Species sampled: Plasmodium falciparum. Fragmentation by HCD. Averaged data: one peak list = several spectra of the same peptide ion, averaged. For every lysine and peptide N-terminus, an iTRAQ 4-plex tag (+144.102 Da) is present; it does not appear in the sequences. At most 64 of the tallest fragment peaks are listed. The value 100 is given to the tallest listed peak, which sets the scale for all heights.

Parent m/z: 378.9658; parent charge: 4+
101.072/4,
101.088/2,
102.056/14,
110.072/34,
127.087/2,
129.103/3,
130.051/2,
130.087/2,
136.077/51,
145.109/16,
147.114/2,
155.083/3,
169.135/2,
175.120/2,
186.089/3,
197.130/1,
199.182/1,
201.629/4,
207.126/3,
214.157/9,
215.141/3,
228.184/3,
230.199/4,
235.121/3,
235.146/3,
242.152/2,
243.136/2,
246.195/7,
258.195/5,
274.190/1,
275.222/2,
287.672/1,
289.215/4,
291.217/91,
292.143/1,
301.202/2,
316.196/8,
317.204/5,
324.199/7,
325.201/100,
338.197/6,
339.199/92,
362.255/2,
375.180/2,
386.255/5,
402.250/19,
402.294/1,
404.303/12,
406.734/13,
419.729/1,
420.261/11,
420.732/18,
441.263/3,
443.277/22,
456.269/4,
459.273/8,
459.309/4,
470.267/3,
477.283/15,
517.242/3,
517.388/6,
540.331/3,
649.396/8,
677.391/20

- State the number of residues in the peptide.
  The peptide is 11 residues long.

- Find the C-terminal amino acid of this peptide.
  It is lysine (K).

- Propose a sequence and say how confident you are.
  IQGPHYVPGEK (0.99)

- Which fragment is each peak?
  101.072 (Q immonium); 102.056 (E immonium); 110.072 (H immonium); 127.087 (internal GP-CO); 136.077 (Y immonium); 145.109 (cleaved tag); 155.083 (internal GP); 169.135 (internal VP-CO); 186.089 (internal QG); 197.130 (internal VP); 201.629 (y2-H2O++); 207.126 (internal PH-CO); 230.199 (a1); 235.121 (internal PH); 258.195 (b1); 274.190 (y1-NH3); 287.672 (y4++); 291.217 (y1); 292.143 (internal GPH); 339.199 (b5++); 386.255 (b2); 402.250 (y2-H2O); 420.261 (y2); 420.732 (b6++); 443.277 (b3); 459.273 (y3-H2O); 470.267 (b7++); 477.283 (y3); 540.331 (b4); 649.396 (a5); 677.391 (b5)

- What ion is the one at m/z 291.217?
  m/z 291.217 = y1; the last residue (K), charge 1+.

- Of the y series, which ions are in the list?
  y1, y2, y3 and y4.